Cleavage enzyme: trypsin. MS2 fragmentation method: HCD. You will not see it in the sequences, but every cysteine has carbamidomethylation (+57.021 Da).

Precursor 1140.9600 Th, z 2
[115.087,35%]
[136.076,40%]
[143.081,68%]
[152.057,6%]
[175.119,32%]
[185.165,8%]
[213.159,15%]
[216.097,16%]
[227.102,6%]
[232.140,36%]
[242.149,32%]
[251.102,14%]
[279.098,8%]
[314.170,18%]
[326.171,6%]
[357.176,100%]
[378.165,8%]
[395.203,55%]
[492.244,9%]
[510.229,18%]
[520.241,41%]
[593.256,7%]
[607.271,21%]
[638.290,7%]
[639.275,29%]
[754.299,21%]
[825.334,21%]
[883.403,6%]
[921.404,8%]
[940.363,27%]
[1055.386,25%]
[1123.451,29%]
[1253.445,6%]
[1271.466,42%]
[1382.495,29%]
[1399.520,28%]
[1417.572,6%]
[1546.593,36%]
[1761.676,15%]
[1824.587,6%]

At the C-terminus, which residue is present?
R = arginine.

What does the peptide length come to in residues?
Residue count: 19.

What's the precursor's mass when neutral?
From (m/z − 1.00728) × 2 we get 2279.905 Da.

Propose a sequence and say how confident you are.
[+43.0058]-VVDYSQFQESDDADEDYGR, confident, 99%

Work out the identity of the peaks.
115.09 [a1] | 136.08 [Y immonium] | 143.08 [b1] | 175.12 [y1] | 216.10 [internal SQ] | 232.14 [y2] | 242.15 [b2] | 251.10 [internal YS] | 279.10 [internal DY] | 357.18 [b3] | 378.17 [internal VDY] | 395.20 [y3] | 492.24 [a4] | 510.23 [y4] | 520.24 [b4] | 607.27 [b5] | 639.28 [y5] | 754.30 [y6] | 825.33 [y7] | 940.36 [y8] | 1055.39 [y9] | 1253.45 [y11-H2O] | 1271.47 [y11] | 1382.50 [y12-NH3] | 1399.52 [y12] | 1546.59 [y13] | 1761.68 [y15]

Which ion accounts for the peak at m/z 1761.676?
The peak at m/z 1761.676 comes from y15, that is, the last 15 residues (SQFQESDDADEDYGR), charge 1+.